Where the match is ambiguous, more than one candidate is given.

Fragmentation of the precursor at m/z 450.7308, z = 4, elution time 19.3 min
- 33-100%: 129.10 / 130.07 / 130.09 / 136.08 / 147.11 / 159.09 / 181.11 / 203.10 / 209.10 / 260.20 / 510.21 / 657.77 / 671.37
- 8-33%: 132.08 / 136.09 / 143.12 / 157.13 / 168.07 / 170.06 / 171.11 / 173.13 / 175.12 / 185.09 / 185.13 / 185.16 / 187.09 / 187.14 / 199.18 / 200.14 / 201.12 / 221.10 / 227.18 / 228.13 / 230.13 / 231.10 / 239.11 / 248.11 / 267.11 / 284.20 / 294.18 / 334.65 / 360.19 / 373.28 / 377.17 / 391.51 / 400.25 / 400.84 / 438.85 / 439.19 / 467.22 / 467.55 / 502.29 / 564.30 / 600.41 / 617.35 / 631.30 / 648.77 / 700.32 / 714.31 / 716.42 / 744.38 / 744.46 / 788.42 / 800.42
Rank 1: HAWDWTHEHGGIILK - 99%
Mods: none
Molecular formula: C84H118N24O21
Intensity explained: 56%
Backbone bonds with an ion: 8 of 14
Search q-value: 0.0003
Residues the ladder does not order: H1-A2, W3-D4, W5-T6, H7-H9
Interpreted peaks: 209.10 [b2], 159.09 [Imm-W], 129.10 [y1-H2O], 147.11 [y1], 130.09 [y1-NH3], 657.77 [b11++], 260.20 [y2], 510.21 [b4], 181.11 [a2], 239.11 [int(TH)], 502.29 [y9++], 199.18 [int(II-CO)], 373.28 [y3], 714.31 [b12++], 228.13 [int(GGI)], 267.11 [int(HE)], 143.12 [int(GI-CO)], 221.10 [int(TH-H2O)], 227.18 [int(II)], 400.84 [b9+++], 600.41 [y6], 171.11 [int(GI)], 377.17 [b3-H2O], 187.14 [y3++], 648.77 [b11-H2O++], 439.19 [b11+++ isotope], 284.20 [int(GII)], 438.85 [b11+++]

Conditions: Digested with trypsin. MS2 spectra: HCD, acquired on Q Exactive.